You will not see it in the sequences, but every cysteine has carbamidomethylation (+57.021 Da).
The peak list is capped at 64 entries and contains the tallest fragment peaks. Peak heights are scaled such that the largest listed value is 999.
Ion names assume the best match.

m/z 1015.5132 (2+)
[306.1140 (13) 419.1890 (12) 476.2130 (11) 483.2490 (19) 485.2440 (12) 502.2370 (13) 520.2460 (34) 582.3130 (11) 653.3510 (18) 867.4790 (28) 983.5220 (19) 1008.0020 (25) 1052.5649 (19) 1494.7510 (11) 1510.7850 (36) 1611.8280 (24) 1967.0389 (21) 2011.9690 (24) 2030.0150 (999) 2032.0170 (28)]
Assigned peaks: 483.2490 is y(4), 582.3130 is y(5) +V, 653.3510 is y(6) +A, 867.4790 is y(8) +TI, 1052.5649 is y(10) +GQ, 1510.7850 is y(14), 1611.8280 is y(15) +T, 306.1140 is b(3) +ASM[+15.9949], 520.2460 is b(5) +IT, 502.2370 is b(5)-18, 983.5220 is precursor-64^2, 2030.0150 is precursor
Candidate sequences:
1) ASM[+15.9949]ITPDFVGQTIAVHNGR: high, 90%
PTMs: oxidation on M3; Theoretical neutral mass: 2029.0051 Da; Mass error: +3.3 ppm; Explained intensity: 90%; Protein: Small ribosomal subunit protein uS19 (rpsS, A5FMZ6); Species: Flavobacterium johnsoniae; Observed mass: 2029.012 Da

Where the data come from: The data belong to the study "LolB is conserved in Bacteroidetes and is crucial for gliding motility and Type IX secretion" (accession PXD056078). organism=Flavobacterium johnsoniae. Enzyme used for proteolysis: trypsin. Measured on timsTOF Pro.